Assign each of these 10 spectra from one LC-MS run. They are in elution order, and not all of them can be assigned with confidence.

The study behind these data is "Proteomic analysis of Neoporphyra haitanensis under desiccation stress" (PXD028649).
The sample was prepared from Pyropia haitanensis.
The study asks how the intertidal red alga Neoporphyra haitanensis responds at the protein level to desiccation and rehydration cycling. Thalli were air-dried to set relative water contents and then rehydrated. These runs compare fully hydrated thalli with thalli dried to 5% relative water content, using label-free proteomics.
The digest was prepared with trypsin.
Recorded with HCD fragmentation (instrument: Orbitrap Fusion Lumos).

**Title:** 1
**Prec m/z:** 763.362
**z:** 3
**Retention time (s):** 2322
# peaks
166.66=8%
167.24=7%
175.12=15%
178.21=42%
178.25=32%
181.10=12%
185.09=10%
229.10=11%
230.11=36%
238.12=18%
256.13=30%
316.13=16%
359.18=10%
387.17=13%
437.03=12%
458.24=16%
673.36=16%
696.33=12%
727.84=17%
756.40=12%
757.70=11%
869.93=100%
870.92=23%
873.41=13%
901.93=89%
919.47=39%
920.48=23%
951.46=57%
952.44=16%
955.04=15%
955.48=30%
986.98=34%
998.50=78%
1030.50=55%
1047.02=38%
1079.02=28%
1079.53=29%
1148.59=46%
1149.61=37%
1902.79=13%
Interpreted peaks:
175.12	y1
673.36	y6
727.84	y13++
873.41	y15++
901.93	y16++
951.46	y17++
986.98	y18++
1030.50	y19++
1079.02	y20++
229.10	b2
316.13	b3
387.17	b4
756.40	y7-CH4SO
869.93	y16-CH4SO++
919.47	y17-CH4SO++
998.50	y19-CH4SO++
1047.02	y20-CH4SO++
757.70	p-NH3+++
238.12	internal PSA-H2O
256.13	internal PSA
ID: MPSAVGYQPTLATEM(ox)GALQER, carrying a sodium ion in place of a proton (+21.982 Da) at an undetermined site (40%) / none of these (60%)

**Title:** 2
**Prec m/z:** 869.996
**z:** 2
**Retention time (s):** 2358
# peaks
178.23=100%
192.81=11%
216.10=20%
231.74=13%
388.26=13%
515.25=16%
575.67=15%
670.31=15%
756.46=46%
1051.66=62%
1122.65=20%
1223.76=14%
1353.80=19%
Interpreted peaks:
388.26	y3
756.46	y7
1051.66	y10
216.10	b2
515.25	b5
670.31	b7-NH3
ID: NTVAETAPVVPISAQLK at M+1 (90%)
Molecular formula: C77H132N20O25
Share of listed intensity explained: 47%
Bonds covered: 5 of 16
Protein: Uncharacterized protein (I4F81_005199, A0ACC3BY51)

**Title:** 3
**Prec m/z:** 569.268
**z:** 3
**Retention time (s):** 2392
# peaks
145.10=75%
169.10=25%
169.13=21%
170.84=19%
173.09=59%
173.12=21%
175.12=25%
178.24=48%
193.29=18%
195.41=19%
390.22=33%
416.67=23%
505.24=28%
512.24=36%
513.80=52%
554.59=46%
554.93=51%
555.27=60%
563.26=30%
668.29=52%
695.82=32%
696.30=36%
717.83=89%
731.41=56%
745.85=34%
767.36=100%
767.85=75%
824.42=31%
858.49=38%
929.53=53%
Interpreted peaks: none made
ID: no reliable match

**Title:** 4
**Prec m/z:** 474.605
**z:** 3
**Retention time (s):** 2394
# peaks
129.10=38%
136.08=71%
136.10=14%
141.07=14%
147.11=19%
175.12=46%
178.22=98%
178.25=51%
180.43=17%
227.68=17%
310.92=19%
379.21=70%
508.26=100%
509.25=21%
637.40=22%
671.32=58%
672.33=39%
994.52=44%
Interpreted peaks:
175.12	y1
379.21	y3
508.26	y4
671.32	y5
994.52	y8
637.40	b6
136.08	imm. Y
ID: ANLKPLLYEGFR at M+1 (99%)
Molecular formula: C67H105N17O17
Share of listed intensity explained: 54%
Bonds covered: 6 of 11
Protein: Uncharacterized protein (I4F81_001567, A0ACC3BM29)

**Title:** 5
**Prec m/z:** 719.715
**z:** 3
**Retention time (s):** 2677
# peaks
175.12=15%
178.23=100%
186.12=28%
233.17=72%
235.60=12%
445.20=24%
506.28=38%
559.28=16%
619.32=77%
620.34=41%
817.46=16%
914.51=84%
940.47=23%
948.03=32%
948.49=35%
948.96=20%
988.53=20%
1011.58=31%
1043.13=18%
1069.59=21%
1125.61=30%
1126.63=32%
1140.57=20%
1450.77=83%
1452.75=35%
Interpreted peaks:
175.12	y1
619.32	y5
817.46	y7
914.51	y8
1011.58	y9
506.28	y9++
1125.61	y11
1450.77	y14
233.17	a2
186.12	internal GK
ID: IFN(deam)GSGKPIDGGPPVVPEAFR at M+2 (90%)
Molecular formula: C99H151N25O29
Share of listed intensity explained: 51%
Bonds covered: 7 of 20
Protein: Uncharacterized protein (I4F81_007265, A0ACC3C347)

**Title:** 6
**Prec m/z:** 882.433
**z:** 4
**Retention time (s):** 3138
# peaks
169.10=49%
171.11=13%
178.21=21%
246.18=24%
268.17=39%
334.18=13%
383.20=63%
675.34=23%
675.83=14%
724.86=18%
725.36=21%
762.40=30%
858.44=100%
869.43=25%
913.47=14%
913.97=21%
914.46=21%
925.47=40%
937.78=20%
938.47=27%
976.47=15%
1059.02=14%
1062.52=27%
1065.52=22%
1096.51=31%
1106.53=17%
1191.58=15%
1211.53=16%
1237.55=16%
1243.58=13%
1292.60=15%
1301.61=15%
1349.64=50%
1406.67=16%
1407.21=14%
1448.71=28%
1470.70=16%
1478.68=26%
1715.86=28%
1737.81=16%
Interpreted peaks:
246.18	y2
762.40	y7
925.47	y8
1062.52	y9
1191.58	y10
1292.60	y11
1349.64	y12
1448.71	y13
724.86	y13++
1715.86	y16
858.44	y16++
937.78	y26+++
171.11	b2
334.18	b3
1301.61	b25++
913.47	y17-H2O++
169.10	internal PA
268.17	internal PAV
383.20	internal PAVD
725.36	y13++ 13C
913.97	y17-H2O++ 13C
ID: GIYPAVDPLDSTSTMLQPGIVGTEHYSTAQEVK + a sodium ion in place of a proton (+21.982 Da) (site open) (40%) / none of these (60%)

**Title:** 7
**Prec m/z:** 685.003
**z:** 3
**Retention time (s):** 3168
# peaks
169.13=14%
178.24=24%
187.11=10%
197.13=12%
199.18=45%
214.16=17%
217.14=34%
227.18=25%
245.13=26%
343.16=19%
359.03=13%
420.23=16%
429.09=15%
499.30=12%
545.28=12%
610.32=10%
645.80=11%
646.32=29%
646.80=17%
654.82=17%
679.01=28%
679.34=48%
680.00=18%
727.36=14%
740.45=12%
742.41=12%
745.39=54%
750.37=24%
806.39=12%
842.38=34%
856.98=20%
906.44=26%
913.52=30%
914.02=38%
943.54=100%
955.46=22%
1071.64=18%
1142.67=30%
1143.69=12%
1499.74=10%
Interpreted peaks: none made
ID: not identified

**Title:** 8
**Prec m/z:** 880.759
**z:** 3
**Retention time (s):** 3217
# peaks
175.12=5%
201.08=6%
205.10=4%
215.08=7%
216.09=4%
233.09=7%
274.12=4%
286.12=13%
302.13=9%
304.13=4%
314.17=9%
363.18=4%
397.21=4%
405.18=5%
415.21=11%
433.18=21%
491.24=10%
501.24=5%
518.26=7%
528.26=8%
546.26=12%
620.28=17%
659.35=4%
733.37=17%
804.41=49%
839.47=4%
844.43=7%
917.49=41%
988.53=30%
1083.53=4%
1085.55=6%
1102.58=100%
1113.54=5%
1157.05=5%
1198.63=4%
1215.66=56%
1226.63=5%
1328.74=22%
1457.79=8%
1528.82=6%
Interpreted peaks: none made
ID: no peptide assigned

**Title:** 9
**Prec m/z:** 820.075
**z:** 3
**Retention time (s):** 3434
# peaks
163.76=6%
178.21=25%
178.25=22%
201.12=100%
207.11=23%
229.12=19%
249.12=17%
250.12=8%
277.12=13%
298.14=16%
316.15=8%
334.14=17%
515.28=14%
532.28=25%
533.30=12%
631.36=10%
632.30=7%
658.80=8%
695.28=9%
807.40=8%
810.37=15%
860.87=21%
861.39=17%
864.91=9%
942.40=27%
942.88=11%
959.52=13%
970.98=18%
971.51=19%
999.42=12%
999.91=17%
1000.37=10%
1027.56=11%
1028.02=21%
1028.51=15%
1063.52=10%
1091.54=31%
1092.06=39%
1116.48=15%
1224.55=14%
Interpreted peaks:
532.28	y4
631.36	y5
959.52	y8
970.98	y16++
1091.54	y19++
277.12	b2
334.14	b3
632.30	b6
1224.55	b11
249.12	a2
ID: FEGALNVDINEFQTNLVPYPR + a sodium ion in place of a proton (+21.982 Da) (site open) (40%) / none of these (60%)

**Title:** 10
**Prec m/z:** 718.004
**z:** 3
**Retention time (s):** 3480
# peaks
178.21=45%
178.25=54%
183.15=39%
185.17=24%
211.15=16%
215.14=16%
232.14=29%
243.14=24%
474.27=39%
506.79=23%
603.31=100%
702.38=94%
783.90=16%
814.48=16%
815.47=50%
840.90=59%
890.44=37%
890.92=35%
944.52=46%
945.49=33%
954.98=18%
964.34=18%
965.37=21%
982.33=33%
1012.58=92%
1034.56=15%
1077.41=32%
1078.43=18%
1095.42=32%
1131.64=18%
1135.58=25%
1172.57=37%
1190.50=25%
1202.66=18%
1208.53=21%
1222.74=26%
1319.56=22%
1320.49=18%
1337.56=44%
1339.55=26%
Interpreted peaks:
232.14	y2
474.27	y4
603.31	y5
702.38	y6
815.47	y7
944.52	y8
840.90	y14++
890.44	y15++
982.33	b8
1095.42	b9
1337.56	b11
964.34	b8-H2O
1077.41	b9-H2O
1190.50	b10-H2O
1319.56	b11-H2O
1320.49	b11-NH3
243.14	internal EL
ID: EDQVDDEELLELVELEGR + a sodium ion in place of a proton (+21.982 Da) (site open) (90%)